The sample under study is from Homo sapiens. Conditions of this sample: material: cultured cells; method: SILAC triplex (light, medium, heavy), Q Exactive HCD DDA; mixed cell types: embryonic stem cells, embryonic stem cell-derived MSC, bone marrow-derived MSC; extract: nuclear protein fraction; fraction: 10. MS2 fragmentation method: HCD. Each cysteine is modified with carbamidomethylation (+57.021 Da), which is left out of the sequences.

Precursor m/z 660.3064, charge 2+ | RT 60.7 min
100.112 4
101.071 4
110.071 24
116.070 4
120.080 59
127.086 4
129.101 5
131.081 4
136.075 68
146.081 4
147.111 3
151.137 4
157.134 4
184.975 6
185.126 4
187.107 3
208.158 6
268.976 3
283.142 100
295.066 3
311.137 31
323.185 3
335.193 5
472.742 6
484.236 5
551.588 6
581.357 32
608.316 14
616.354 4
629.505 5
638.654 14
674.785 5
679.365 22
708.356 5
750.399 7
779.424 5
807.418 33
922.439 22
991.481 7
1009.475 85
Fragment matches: y1 +K 147.11 | y3 +ST 335.19 | y6 +SSV 608.32 | y7 +A 679.37 | y8 +A 750.40 | y9 +G 807.42 | y10 +N[+0.9840] 922.44 | y11 +S 1009.48 | b2 +FY 311.14 | y1-H2O 129.10 | y11-H2O 991.48 | a2 283.14 | SV internal 187.11 | immonium F 120.08 | immonium Y 136.08
Match: FYSN[+0.9840]GAASSVSTK
Match confidence: 99%
Alternatives: nothing close
Mods: deamidation on N4 | Theoretical neutral mass: 1318.6041 Da | Precursor mass error: -4.4 ppm | Bond coverage: 8 of 12 | Protein match: Replication factor C subunit 1 (RFC1, P35251) | Protein positions: 702-714 | Measured neutral mass: 1318.598 Da | Stretches of unproven order: F1-Y2, S8-V10, S11-T12